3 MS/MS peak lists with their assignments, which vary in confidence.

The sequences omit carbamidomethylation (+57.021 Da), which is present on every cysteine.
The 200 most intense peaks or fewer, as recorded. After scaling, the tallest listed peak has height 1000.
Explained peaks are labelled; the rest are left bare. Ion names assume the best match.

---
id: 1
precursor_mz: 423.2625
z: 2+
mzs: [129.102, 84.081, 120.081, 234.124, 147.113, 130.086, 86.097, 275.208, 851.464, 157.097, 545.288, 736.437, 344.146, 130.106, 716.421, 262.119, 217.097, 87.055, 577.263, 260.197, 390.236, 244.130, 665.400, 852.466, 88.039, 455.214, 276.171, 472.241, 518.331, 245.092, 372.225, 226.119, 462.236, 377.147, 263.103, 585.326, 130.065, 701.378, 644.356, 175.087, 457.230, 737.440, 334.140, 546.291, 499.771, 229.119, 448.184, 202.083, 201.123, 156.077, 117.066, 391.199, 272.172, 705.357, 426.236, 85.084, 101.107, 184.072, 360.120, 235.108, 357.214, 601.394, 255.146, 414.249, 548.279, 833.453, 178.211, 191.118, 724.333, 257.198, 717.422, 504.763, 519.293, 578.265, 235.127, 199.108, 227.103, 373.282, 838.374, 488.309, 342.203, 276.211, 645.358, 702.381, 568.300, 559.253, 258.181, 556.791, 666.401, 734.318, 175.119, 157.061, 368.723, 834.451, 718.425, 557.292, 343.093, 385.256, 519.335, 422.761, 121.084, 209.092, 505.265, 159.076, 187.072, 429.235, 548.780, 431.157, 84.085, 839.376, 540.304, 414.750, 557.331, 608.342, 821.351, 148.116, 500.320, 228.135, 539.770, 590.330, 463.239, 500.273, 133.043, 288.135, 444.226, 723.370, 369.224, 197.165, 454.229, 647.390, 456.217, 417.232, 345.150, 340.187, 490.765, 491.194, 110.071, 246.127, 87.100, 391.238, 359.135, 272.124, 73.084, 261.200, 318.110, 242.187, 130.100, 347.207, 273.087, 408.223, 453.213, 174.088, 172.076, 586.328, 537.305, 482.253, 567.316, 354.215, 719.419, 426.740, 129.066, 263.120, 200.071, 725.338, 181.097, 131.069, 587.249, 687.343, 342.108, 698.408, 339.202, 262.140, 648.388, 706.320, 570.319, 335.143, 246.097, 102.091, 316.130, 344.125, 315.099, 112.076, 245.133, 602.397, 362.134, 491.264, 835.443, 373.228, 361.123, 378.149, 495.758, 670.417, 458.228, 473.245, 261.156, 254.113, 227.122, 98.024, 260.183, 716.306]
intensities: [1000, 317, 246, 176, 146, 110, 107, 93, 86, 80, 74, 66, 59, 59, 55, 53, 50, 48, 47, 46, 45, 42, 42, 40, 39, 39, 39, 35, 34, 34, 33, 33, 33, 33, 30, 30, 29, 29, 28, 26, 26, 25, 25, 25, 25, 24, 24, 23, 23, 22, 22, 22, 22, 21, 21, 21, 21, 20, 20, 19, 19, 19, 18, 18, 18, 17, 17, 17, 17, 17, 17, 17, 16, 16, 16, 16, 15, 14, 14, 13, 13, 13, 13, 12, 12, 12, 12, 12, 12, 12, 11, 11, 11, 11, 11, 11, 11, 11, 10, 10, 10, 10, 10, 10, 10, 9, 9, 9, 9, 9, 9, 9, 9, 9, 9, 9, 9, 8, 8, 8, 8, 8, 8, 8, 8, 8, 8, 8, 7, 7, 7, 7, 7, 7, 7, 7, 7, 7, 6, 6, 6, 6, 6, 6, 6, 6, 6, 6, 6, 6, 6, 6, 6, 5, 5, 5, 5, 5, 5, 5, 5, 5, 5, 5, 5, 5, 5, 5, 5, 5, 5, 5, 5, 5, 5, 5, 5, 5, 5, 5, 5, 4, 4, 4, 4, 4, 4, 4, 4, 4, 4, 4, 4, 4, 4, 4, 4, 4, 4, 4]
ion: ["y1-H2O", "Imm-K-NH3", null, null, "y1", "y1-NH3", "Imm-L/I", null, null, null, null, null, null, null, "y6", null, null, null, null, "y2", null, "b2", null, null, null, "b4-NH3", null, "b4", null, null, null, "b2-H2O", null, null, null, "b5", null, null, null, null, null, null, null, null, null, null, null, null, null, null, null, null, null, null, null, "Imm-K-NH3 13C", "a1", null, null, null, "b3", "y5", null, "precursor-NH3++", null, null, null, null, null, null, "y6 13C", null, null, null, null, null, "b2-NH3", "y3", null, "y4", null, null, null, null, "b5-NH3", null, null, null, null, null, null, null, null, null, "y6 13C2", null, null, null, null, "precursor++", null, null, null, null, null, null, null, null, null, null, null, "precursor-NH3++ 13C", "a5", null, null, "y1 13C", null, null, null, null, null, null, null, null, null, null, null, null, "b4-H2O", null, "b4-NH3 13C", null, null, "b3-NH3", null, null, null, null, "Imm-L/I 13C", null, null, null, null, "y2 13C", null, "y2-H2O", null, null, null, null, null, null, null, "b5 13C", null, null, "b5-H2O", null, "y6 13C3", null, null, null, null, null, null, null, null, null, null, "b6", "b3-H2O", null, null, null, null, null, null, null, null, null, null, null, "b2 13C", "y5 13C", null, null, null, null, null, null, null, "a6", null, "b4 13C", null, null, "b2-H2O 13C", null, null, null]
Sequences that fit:
1. KN[+0.9840]IN[+0.9840]LLK picked at isotope +1 (confidence 99%)
PTMs: deamidation on N2 and deamidation on N4 | Backbone bonds with an ion: 6 of 6 | Residues whose order the peaks leave open: none

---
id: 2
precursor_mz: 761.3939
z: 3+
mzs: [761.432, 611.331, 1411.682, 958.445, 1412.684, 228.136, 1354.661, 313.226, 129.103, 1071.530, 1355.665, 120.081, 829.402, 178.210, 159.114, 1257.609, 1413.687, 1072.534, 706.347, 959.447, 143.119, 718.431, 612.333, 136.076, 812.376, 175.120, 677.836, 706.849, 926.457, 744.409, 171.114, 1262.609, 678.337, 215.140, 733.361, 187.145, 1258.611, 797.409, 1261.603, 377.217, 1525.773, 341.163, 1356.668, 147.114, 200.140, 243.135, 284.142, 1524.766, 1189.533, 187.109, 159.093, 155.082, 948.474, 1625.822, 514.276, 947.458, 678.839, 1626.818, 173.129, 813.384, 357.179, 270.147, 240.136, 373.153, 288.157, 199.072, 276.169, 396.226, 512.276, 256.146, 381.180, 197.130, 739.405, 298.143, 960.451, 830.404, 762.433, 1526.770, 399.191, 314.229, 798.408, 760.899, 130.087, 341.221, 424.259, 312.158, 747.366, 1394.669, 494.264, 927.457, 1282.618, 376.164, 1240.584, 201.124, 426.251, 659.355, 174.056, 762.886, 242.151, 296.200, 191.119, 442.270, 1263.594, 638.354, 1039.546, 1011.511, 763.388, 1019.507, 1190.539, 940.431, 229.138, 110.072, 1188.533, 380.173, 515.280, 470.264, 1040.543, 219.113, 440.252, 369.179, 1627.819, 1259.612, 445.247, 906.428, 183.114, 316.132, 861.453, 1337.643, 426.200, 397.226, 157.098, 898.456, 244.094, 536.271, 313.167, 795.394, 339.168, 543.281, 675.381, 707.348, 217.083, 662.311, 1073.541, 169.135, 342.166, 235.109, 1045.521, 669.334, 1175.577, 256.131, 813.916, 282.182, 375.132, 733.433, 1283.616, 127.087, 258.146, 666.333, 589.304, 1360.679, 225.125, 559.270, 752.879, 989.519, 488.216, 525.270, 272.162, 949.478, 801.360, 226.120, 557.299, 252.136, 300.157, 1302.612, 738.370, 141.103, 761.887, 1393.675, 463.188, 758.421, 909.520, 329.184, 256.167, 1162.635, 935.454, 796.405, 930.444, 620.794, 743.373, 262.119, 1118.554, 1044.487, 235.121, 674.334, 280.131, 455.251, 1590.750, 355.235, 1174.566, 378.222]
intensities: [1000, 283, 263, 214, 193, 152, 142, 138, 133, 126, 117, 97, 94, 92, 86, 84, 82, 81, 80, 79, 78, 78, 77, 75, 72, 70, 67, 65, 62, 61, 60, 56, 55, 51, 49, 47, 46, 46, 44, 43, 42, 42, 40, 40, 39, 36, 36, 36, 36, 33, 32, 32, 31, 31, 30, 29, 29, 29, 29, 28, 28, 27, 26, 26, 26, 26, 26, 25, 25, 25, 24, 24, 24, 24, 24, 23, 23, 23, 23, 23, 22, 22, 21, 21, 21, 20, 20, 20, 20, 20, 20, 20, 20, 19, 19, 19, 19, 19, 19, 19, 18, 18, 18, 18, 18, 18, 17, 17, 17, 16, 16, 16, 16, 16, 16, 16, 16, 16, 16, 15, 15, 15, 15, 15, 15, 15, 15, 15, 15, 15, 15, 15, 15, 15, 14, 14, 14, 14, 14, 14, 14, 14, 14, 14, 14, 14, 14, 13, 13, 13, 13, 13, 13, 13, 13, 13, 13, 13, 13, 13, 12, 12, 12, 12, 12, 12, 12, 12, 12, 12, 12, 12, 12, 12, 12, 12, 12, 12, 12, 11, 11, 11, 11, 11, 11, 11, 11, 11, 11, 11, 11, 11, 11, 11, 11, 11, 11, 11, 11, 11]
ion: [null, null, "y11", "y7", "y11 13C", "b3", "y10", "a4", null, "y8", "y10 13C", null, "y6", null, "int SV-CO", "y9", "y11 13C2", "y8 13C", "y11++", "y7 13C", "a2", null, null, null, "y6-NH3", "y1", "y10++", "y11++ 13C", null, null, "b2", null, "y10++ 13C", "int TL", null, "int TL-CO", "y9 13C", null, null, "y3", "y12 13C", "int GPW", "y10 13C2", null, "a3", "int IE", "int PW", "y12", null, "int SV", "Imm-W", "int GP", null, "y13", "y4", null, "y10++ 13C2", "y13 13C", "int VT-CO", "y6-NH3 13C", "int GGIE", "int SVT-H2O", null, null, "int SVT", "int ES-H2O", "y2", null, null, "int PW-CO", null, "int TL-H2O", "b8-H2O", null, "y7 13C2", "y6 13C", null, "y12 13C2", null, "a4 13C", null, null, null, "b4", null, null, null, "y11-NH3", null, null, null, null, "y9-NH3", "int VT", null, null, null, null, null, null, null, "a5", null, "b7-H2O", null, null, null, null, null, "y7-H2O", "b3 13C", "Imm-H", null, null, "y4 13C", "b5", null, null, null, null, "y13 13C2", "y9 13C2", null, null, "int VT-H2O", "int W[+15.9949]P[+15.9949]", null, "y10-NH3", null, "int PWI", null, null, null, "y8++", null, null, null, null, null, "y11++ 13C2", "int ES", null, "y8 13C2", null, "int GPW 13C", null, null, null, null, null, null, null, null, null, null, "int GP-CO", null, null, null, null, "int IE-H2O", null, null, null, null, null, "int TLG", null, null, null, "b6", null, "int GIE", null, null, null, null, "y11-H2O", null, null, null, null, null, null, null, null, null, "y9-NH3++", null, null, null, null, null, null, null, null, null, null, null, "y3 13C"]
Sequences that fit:
1. LGGIESVTLGPWIEW[+15.9949]P[+15.9949]HTTR picked at isotope +1 (confidence 60%)
2. LGGIESVTLGPW[+15.9949]IEW[+15.9949]PHTTR picked at isotope +1 (confidence 15%)
3. LGGIESVTLGPWIEW[+15.9949]PH[+15.9949]TTR picked at isotope +1 (confidence 15%)

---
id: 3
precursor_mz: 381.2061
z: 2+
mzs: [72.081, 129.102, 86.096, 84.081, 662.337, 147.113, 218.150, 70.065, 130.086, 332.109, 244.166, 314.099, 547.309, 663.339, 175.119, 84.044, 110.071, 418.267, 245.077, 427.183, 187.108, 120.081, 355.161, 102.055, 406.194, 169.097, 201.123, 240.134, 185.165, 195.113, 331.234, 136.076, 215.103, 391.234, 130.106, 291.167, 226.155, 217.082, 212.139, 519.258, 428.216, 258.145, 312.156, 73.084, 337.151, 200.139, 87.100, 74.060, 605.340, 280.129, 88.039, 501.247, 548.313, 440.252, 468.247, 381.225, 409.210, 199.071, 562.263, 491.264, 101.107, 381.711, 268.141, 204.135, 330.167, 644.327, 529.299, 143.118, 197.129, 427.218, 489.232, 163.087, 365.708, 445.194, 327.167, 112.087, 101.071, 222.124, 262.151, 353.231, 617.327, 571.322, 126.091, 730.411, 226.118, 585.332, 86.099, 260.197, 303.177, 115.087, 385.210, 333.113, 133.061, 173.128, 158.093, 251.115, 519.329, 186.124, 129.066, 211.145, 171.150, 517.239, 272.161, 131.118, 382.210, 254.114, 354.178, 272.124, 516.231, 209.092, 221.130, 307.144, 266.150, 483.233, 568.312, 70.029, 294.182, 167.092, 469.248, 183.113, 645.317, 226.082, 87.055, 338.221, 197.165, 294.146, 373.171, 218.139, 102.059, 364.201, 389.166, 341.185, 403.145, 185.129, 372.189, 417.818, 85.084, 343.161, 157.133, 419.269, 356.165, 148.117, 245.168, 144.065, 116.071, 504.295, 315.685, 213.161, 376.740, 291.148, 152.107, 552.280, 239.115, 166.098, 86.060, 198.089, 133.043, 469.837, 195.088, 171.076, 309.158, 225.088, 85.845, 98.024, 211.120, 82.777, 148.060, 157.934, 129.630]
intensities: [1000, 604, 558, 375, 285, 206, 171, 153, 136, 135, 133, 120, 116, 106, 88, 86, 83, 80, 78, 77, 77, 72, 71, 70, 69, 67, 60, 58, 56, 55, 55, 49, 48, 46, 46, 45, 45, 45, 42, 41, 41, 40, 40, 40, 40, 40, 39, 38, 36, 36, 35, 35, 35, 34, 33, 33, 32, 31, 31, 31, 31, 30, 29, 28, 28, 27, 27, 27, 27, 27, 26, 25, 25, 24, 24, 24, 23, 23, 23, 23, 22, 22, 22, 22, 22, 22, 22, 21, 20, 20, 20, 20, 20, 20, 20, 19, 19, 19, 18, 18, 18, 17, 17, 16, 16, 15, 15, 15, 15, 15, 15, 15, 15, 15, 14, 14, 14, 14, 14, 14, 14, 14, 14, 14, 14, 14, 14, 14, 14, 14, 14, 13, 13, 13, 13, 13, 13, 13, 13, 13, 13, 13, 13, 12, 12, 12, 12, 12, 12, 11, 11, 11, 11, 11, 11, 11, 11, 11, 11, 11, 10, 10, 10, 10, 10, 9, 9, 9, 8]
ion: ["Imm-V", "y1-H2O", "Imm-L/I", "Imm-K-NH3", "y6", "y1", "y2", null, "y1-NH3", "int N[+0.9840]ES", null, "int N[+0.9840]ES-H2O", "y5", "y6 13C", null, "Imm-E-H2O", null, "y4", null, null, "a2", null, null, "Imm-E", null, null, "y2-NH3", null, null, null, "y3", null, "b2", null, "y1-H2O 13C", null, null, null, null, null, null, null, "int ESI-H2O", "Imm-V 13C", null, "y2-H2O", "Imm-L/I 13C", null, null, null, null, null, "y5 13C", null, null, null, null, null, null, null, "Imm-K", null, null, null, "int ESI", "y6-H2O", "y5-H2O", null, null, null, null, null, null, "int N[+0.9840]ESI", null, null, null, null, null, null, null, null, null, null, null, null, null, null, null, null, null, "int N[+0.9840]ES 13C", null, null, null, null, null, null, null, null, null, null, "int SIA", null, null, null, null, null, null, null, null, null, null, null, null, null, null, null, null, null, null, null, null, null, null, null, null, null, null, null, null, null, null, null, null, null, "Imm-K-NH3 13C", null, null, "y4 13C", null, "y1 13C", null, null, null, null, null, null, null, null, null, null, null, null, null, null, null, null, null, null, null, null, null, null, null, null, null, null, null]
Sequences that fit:
1. VN[+0.9840]ESIAK (confidence 99%)
PTMs: deamidation on N2 | Backbone bonds with an ion: 6 of 6 | Residues whose order the peaks leave open: none

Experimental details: The origin of the sample is Borreliella burgdorferi. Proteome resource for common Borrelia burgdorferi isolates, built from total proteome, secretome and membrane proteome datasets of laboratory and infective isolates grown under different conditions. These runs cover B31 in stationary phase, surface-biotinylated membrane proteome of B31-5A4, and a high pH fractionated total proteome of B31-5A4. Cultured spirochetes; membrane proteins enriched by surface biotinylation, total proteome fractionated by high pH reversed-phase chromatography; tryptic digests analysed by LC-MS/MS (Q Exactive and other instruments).